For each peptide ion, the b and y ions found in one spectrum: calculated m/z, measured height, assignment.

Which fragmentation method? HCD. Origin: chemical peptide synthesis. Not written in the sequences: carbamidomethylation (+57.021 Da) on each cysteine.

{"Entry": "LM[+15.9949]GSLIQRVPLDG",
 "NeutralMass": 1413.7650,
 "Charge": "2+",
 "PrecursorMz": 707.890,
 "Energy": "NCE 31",
 "x": [191.066, 261.127, 304.150, 318.148, 401.203, 405.180, 449.261, 458.258, 507.792, 518.264, 556.318, 612.860, 631.348, 656.373, 670.374, 784.431, 897.515, 915.508, 1010.599, 1014.576, 1097.631, 1154.653],
 "int": [5, 36, 5, 7, 83, 14, 3, 12, 19, 11, 12, 9, 4, 25, 5, 43, 39, 13, 24, 53, 10, 100],
 "ann": ["y2", "b2", "y3", "b3", "y4", "b4", "y8²⁺", "b8²⁺", "b9²⁺", "b5", "b10²⁺", "b11²⁺", "b6", "y6", "b12²⁺", "y7", "y8", "b8", "y9", "b9", "y10", "y11"]}

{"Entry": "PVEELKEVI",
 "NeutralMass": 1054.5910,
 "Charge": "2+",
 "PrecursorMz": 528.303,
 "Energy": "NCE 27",
 "x": [132.102, 197.128, 231.170, 326.171, 360.213, 413.221, 455.214, 462.755, 488.308, 568.298, 601.392, 696.393, 730.435, 825.435, 859.477, 924.504, 958.546],
 "int": [36, 94, 33, 27, 3, 48, 33, 100, 24, 33, 18, 15, 18, 39, 97, 36, 36],
 "ann": ["y1", "b2", "y2", "b3", "y3", "b7²⁺", "b4", "b8²⁺", "y4", "b5", "y5", "b6", "y6", "b7", "y7", "b8", "y8"]}

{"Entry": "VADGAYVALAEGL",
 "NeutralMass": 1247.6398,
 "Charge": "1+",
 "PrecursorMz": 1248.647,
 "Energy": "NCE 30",
 "x": [132.102, 171.113, 189.123, 286.140, 318.166, 343.161, 389.203, 414.198, 573.324, 577.262, 676.330, 747.367, 860.451, 931.488],
 "int": [2, 6, 3, 7, 3, 10, 6, 33, 2, 100, 43, 42, 20, 5],
 "ann": ["y1", "b2", "y2", "b3", "y3", "b4", "y4", "b5", "y6", "b6", "b7", "b8", "b9", "b10"]}

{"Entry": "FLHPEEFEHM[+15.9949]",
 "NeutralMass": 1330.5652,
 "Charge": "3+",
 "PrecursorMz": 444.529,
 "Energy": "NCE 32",
 "x": [199.613, 261.160, 290.115, 303.112, 312.661, 377.182, 398.219, 432.155, 467.684, 495.271, 536.214, 579.223, 592.756, 624.314, 708.266, 753.357, 837.308, 900.425, 934.361],
 "int": [2, 3, 4, 91, 7, 3, 100, 25, 22, 2, 17, 32, 4, 18, 17, 13, 14, 6, 81],
 "ann": ["b3²⁺", "b2", "y4²⁺", "y2", "b5²⁺", "b6²⁺", "b3", "y3", "y7²⁺", "b4", "y8²⁺", "y4", "y9²⁺", "b5", "y5", "b6", "y6", "b7", "y7"]}

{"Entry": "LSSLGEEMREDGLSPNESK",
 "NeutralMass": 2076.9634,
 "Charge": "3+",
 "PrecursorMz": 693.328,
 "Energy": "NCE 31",
 "x": [147.113, 201.123, 234.145, 288.155, 363.187, 458.261, 477.230, 538.249, 574.283, 616.299, 661.315, 681.820, 746.341, 774.399, 801.377, 810.862, 831.421, 839.373, 858.399, 895.915, 939.431, 946.448, 982.947, 1003.488, 1075.490, 1304.579],
 "int": [16, 32, 25, 10, 4, 2, 2, 2, 36, 3, 20, 9, 14, 3, 2, 14, 15, 100, 6, 25, 51, 4, 41, 3, 3, 11],
 "ann": ["y1", "b2", "y2", "b3", "y3", "b5", "y4", "y10²⁺", "y5", "y11²⁺", "y6", "y12²⁺", "y13²⁺", "y7", "b15²⁺", "y14²⁺", "y8", "y15²⁺", "b16²⁺", "y16²⁺", "y17²⁺", "y9", "y18²⁺", "b9", "y10", "b12"]}

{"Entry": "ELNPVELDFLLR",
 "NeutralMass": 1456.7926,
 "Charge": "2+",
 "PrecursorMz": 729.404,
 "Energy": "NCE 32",
 "x": [175.119, 243.134, 288.203, 357.177, 401.287, 454.230, 548.355, 551.319, 608.340, 663.382, 776.466, 905.509, 1004.578, 1101.630, 1215.673],
 "int": [11, 22, 6, 8, 5, 2, 21, 24, 3, 23, 35, 63, 20, 100, 12],
 "ann": ["y1", "b2", "y2", "b3", "y3", "b4", "y4", "y9²⁺", "y10²⁺", "y5", "y6", "y7", "y8", "y9", "y10"]}

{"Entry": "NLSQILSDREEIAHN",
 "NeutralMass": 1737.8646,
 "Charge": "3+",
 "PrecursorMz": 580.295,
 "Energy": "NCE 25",
 "x": [133.061, 228.134, 270.120, 315.166, 341.157, 443.225, 535.747, 556.309, 592.289, 648.831, 712.860, 756.376, 812.918],
 "int": [2, 19, 3, 2, 2, 1, 7, 2, 13, 12, 14, 100, 2],
 "ann": ["y1", "b2", "y2", "b3", "y3", "b4", "y9²⁺", "b5", "y10²⁺", "y11²⁺", "y12²⁺", "y13²⁺", "y14²⁺"]}

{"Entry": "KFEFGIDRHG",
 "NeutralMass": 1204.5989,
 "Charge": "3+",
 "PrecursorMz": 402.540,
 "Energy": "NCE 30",
 "x": [185.103, 213.098, 242.617, 299.159, 327.670, 369.199, 401.204, 405.213, 465.725, 484.226, 539.259, 552.282, 597.310, 609.303, 654.332, 801.400, 930.443],
 "int": [9, 21, 6, 13, 15, 28, 38, 23, 12, 100, 21, 4, 22, 14, 79, 72, 10],
 "ann": ["y3²⁺", "y2", "y4²⁺", "y5²⁺", "y6²⁺", "y3", "y7²⁺", "b3", "y8²⁺", "y4", "y9²⁺", "b4", "y5", "b5", "y6", "y7", "y8"]}

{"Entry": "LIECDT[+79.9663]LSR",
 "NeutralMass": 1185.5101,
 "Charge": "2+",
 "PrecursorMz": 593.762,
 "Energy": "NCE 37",
 "x": [175.119, 227.175, 262.151, 356.218, 375.235, 831.307, 960.349],
 "int": [76, 71, 100, 15, 88, 29, 54],
 "ann": ["y1", "b2", "y2", "b3", "y3", "y6", "y7"]}

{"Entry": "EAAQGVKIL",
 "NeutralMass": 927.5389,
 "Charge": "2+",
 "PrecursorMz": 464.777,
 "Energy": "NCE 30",
 "x": [132.102, 201.087, 245.186, 272.124, 329.218, 364.737, 373.281, 399.229, 400.183, 457.204, 472.349, 529.371, 556.273, 657.429, 684.367, 728.466, 797.452, 799.504],
 "int": [83, 59, 33, 13, 12, 6, 76, 3, 6, 6, 11, 100, 17, 25, 18, 54, 21, 8],
 "ann": ["y1", "b2", "y2", "b3", "y6²⁺", "y7²⁺", "y3", "b8²⁺", "b4", "b5", "y4", "y5", "b6", "y6", "b7", "y7", "b8", "y8"]}

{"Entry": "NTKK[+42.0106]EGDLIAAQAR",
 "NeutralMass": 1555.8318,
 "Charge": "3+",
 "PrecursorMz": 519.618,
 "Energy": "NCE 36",
 "x": [175.119, 216.098, 246.156, 344.193, 374.215, 408.198, 445.252, 514.298, 516.289, 629.373, 742.457, 815.389, 928.473],
 "int": [12, 2, 5, 5, 5, 2, 33, 2, 100, 29, 3, 19, 11],
 "ann": ["y1", "b2", "y2", "b3", "y3", "b7²⁺", "y4", "b4", "y5", "y6", "y7", "b7", "b8"]}

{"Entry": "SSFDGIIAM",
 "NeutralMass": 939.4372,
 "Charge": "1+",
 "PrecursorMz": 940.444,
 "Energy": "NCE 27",
 "x": [334.180, 437.167, 494.188, 607.272, 720.356, 791.393],
 "int": [13, 24, 32, 100, 38, 17],
 "ann": ["y3", "b4", "b5", "b6", "b7", "b8"]}

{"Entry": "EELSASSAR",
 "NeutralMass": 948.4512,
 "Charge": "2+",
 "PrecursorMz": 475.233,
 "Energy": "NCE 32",
 "x": [175.119, 246.156, 259.092, 333.188, 372.177, 420.220, 491.257, 578.289, 691.373, 820.416],
 "int": [6, 2, 25, 9, 1, 43, 48, 100, 47, 3],
 "ann": ["y1", "y2", "b2", "y3", "b3", "y4", "y5", "y6", "y7", "y8"]}